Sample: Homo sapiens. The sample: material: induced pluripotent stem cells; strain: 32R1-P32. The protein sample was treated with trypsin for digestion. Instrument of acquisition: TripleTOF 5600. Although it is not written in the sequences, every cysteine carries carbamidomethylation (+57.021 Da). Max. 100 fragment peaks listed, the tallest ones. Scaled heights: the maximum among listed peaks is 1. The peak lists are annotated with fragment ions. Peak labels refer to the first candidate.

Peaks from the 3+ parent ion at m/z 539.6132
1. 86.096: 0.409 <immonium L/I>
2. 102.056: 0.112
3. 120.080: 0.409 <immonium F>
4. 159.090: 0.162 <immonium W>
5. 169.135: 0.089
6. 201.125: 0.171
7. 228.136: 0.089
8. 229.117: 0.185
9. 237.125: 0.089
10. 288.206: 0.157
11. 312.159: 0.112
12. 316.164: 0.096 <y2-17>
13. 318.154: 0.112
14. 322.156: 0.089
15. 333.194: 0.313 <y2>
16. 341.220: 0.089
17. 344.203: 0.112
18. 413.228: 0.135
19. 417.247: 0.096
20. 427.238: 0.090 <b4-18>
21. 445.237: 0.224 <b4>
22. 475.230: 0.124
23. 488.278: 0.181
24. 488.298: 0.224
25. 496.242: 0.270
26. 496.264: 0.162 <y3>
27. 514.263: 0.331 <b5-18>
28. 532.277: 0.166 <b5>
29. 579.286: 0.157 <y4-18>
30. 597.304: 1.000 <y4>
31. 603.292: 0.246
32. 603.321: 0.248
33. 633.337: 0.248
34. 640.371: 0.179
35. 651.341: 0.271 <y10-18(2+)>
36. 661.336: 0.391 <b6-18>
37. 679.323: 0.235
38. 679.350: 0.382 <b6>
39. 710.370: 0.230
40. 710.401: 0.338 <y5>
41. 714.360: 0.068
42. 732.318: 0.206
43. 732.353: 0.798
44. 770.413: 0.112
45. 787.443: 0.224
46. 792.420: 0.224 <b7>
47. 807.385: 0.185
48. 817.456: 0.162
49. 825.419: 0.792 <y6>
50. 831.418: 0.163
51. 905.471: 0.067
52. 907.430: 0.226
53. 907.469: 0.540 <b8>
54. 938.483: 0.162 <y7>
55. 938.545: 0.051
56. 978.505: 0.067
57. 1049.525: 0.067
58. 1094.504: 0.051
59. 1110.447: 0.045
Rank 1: TPVFSFLDLTYWK (high)
Mods: none
Calculated mass: 1615.8286 Da
Precursor error: -6.7 ppm
Share of listed intensity explained: 51%
Bonds covered: 8 of 12
Protein match: SIN3-HDAC complex-associated factor (SINHCAF, Q9NP50)
Residues: 156-168
Observed mass: 1615.818 Da